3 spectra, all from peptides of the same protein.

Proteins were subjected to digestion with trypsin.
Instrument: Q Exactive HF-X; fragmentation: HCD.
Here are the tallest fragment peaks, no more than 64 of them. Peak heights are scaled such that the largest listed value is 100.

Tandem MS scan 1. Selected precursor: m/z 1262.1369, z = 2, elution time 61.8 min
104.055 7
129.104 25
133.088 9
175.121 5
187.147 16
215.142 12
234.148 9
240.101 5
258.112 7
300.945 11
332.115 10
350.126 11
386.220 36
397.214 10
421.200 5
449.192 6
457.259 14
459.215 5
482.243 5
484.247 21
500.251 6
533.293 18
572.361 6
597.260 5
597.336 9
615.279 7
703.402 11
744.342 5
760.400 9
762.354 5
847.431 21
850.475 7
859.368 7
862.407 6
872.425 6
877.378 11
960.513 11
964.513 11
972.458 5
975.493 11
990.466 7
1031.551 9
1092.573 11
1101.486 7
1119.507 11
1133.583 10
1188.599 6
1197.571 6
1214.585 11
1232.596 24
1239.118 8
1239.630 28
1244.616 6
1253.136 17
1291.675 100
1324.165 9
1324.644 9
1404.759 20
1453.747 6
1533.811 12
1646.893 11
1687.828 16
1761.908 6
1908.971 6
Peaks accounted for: y1-H2O at 129.104, y2 at 234.148, b2-H2O at 240.101, b2 at 258.112, y3 at 397.214, b4-H2O at 482.243, y4 at 484.247, b4 at 500.251, y5 at 597.336, b5 at 615.279, b6-H2O at 744.342, y6 at 760.400, b6 at 762.354, y7 at 847.431, b7-H2O at 859.368, b7 at 877.378, y8 at 960.513, b8-H2O at 972.458, b8 at 990.466, y9 at 1031.551, b9-H2O at 1101.486, b9 at 1119.507, y19++ at 1133.583, y20-H2O++ at 1188.599, b10-H2O at 1214.585, b10 at 1232.596, parent-H2O++ at 1253.136, y11 at 1291.675, y12 at 1404.759, y13 at 1533.811, y14 at 1646.893, y15 at 1761.908, y16 at 1908.971
Hits:
#1 EQKNDFDLEIPYALSYLSYSK (99%)

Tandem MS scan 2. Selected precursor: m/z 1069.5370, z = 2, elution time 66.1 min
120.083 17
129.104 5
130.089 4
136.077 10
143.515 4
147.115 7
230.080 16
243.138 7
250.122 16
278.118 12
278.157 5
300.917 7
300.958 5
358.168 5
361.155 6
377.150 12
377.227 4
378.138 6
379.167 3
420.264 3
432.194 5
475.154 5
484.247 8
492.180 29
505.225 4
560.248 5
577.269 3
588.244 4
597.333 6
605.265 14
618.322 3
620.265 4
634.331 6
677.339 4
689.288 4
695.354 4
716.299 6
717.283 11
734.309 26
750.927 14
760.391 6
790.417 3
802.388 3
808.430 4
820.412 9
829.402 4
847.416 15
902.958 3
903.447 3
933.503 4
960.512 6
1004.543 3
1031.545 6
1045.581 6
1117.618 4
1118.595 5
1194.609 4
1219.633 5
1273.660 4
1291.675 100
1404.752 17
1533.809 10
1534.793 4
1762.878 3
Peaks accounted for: imm(F) at 120.083, y1-H2O at 129.104, y1-NH3 at 130.089, imm(Y) at 136.077, y1 at 147.115, b2 at 230.080, int LE at 243.138, int DLE at 358.168, b3 at 377.150, int DFD at 378.138, b4-NH3 at 475.154, y4 at 484.247, b4 at 492.180, a5 at 577.269, b5-NH3 at 588.244, y5 at 597.333, b5 at 605.265, int PYALSY at 695.354, b6-H2O at 716.299, b6-NH3 at 717.283, b6 at 734.309, y6 at 760.391, y8 at 960.512, y9 at 1031.545, y10 at 1194.609, y11-H2O at 1273.660, y11 at 1291.675, y12 at 1404.752, y13 at 1533.809
Hits:
#1 NDFDLEIPYALSYLSYSK (99%)

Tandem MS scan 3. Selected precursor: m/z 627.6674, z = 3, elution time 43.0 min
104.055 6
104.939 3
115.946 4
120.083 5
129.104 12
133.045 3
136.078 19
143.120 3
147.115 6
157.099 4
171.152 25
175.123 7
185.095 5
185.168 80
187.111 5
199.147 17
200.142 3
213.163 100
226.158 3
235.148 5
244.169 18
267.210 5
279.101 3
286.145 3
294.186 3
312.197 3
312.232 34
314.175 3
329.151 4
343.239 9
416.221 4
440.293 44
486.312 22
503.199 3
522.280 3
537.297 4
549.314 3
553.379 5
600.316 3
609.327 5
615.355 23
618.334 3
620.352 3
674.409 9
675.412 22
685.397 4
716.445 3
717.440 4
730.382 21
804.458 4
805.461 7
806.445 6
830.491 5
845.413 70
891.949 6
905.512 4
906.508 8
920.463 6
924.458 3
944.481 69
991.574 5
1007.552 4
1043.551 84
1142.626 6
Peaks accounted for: imm(M) at 104.055, y1-H2O at 129.104, imm(Y) at 136.078, y1 at 147.115, int PPV at 294.186, y3 at 343.239, y4 at 440.293, b5 at 549.314, y5 at 553.379, b6 at 620.352, y6 at 716.445, y7 at 830.491, b9 at 920.463
Hits:
#1 KYASVAGENMNYIPPVK (95%)

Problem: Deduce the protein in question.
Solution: Cytochrome bb' ubiquinol oxidase (Subunit I) (cydA, A0A1D2KF79, Brochothrix thermosphacta).

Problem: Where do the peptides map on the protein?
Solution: EQKNDFDLEIPYALSYLSYSK (276-296), NDFDLEIPYALSYLSYSK (279-296), KYASVAGENMNYIPPVK (314-330).

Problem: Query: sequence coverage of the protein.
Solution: The coverage comes to 38 of 472 residues, or 8%.